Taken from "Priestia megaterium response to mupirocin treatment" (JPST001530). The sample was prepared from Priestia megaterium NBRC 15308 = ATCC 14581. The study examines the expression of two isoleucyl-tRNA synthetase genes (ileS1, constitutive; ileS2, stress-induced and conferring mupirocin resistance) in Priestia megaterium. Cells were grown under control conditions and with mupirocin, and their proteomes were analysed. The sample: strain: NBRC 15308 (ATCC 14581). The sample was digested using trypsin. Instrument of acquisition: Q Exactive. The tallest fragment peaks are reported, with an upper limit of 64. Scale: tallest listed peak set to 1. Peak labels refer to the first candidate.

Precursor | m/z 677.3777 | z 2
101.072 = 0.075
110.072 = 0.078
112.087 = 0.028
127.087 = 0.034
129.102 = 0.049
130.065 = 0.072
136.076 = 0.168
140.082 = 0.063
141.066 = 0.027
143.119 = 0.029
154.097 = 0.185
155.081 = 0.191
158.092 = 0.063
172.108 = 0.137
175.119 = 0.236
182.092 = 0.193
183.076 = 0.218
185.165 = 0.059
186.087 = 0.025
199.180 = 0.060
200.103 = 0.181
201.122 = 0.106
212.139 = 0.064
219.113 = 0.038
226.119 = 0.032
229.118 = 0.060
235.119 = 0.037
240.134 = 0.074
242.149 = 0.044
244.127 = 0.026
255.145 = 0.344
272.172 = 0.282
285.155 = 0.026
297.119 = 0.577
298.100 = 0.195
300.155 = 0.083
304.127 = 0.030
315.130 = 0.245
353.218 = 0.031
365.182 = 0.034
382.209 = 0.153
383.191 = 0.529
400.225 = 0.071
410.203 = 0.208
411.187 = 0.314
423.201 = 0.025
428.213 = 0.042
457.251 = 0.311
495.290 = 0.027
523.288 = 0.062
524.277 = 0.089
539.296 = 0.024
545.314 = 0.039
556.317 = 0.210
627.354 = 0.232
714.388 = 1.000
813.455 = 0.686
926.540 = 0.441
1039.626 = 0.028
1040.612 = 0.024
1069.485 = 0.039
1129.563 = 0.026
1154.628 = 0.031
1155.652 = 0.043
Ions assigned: y1 (175.119), y2 (272.172), y3 (400.225), y4 (457.251), y5 (556.317), y6 (627.354), y7 (714.388), y8 (813.455), y9 (926.540), y10 (1039.626), b2 (200.103), b3 (315.130), b4 (428.213), y1-NH3 (158.092), y2-NH3 (255.145), y5-NH3 (539.296), b2-H2O (182.092), b2-NH3 (183.076), b3-H2O (297.119), b3-NH3 (298.100), b4-H2O (410.203), b4-NH3 (411.187), b5-H2O (523.288), b5-NH3 (524.277), a1 (101.072), a2 (172.108), int(GQ) (186.087), int(DI-CO) (201.122), int(QP) (226.119), int(DI) (229.118), int(VGQ) (285.155), int(ADI) (300.155), int(VGQP) (382.209), R-NH3 immonium (112.087)
Ranked matches:
* QADILVSAVGQPR (almost certain)
Mods: none
Theoretical neutral mass: 1352.7412 Da
Mass error: -0.3 ppm
Backbone bonds with an ion: 11 of 12
Protein: Bifunctional protein FolD (folD, A0A0B6ASH3)
Order not fixed by the main ion series: Q1-A2